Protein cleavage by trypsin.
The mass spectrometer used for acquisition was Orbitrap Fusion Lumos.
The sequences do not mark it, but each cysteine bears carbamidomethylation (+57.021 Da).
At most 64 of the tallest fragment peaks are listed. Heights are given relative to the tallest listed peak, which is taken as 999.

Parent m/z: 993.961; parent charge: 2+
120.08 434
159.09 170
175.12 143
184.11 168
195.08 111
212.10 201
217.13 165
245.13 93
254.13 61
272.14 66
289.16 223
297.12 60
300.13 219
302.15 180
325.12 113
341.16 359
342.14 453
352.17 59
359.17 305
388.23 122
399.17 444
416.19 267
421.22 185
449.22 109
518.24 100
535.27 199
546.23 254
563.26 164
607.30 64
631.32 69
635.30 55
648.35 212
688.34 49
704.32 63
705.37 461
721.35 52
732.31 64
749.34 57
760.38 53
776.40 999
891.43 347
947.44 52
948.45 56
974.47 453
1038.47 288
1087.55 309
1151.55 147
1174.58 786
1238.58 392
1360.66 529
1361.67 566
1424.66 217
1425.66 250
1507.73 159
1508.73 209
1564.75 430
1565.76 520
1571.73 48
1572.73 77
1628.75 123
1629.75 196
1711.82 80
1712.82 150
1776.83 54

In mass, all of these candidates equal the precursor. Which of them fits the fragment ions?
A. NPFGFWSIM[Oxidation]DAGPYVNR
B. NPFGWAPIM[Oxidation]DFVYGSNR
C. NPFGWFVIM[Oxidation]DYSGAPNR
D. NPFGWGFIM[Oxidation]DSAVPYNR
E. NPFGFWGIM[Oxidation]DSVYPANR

A, which is NPFGFWSIM[Oxidation]DAGPYVNR. Counting the matched b and y ions gives 18 for A, 7 for B, 9 for C, 8 for D and 11 for E.

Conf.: high
Fragment assignments:
- y7, 776.40
- y11-CH4SO, 1174.58
- y12-CH4SO isotope, 1361.67
- y12-CH4SO, 1360.66
- y14-CH4SO isotope, 1565.76
- y6, 705.37
- b3-NH3, 342.14
- y9-CH4SO, 974.47
- b4-NH3, 399.17
- imm(F), 120.08
- y14-CH4SO, 1564.75
- y11, 1238.58
- b3-H2O, 341.16
- y8, 891.43
- y10-CH4SO, 1087.55
- b3, 359.17
- y9, 1038.47
- b4, 416.19
- b5-NH3, 546.23
- y12 isotope, 1425.66
- y2, 289.16
- y12, 1424.66
- y5, 648.35
- y13-CH4SO isotope, 1508.73
- b2, 212.10
- a5, 535.27
- y14 isotope, 1629.75
- int(PFG), 302.15
- imm(W), 159.09
- a2, 184.11
- int(PF-CO), 217.13
- b5, 563.26
- y13-CH4SO, 1507.73
- y15-CH4SO isotope, 1712.82
- y10, 1151.55
- y1, 175.12
- y14, 1628.75
- y3, 388.23
- b2-NH3, 195.08
- int(PFGF), 449.22
- int(PF), 245.13
- y15-CH4SO, 1711.82
- y13 isotope, 1572.73
- y5-NH3, 631.32
- y2-NH3, 272.14
- b6-NH3, 732.31
- y12-NH3^2+, 704.32
- int(FGF), 352.17
- b6, 749.34
- int(PFGFW), 635.30
- a6, 721.35
- y6-NH3, 688.34
- y13, 1571.73